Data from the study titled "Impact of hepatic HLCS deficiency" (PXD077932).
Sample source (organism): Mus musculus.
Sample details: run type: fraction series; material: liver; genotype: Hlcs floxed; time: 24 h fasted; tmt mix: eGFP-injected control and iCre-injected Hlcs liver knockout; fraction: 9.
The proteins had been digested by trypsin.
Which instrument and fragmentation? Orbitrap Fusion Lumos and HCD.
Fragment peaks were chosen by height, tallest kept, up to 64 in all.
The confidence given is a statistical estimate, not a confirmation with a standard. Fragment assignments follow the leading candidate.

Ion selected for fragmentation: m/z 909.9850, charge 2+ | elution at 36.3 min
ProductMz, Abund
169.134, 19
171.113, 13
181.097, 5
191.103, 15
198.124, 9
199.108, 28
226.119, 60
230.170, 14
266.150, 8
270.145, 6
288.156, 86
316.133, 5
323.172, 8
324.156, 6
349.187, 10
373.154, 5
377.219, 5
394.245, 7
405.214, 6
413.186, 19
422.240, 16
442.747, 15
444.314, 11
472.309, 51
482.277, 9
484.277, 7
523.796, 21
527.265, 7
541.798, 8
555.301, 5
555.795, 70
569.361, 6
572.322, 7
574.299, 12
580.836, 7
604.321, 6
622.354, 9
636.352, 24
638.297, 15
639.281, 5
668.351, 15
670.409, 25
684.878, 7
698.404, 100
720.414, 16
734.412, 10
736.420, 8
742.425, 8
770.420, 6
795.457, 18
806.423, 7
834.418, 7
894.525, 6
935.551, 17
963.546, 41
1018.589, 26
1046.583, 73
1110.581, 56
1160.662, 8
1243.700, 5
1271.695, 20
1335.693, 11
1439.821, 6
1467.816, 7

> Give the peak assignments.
[(171.11, "PT-CO internal"), (181.10, "PT-H2O internal"), (191.10, "y2"), (198.12, "PQ-CO internal"), (199.11, "PT internal"), (226.12, "PQ internal"), (230.17, "tag ion"), (266.15, "PPA internal"), (270.15, "y3-H2O"), (288.16, "y3"), (316.13, "PAM[Oxidation] internal"), (323.17, "PQP internal"), (324.16, "PEP internal"), (373.15, "M[Oxidation]PQ internal"), (413.19, "PPAM[Oxidation] internal"), (422.24, "PQPV internal"), (444.31, "a3"), (472.31, "b3"), (482.28, "b8 2+"), (484.28, "y5"), (555.80, "b9 2+"), (569.36, "b4"), (604.32, "b10 2+"), (638.30, "PPAM[Oxidation]PQ internal"), (639.28, "PEPPAM[Oxidation] internal"), (668.35, "b11 2+"), (670.41, "a5"), (698.40, "b5"), (795.46, "b6"), (806.42, "b14-NH3 2+"), (935.55, "a8"), (963.55, "b8"), (1046.58, "b9-CH4SO"), (1110.58, "b9"), (1271.70, "b11-CH4SO"), (1335.69, "b11"), (1467.82, "b13-CH4SO")]

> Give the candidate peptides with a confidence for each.
- GGK[TMT6plex]PEPPAM[Oxidation]PQPVPTA (confident)

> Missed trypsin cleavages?
Zero.

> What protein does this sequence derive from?
Small ribosomal subunit protein uS3 (Rps3, P62908), residues 228 to 243.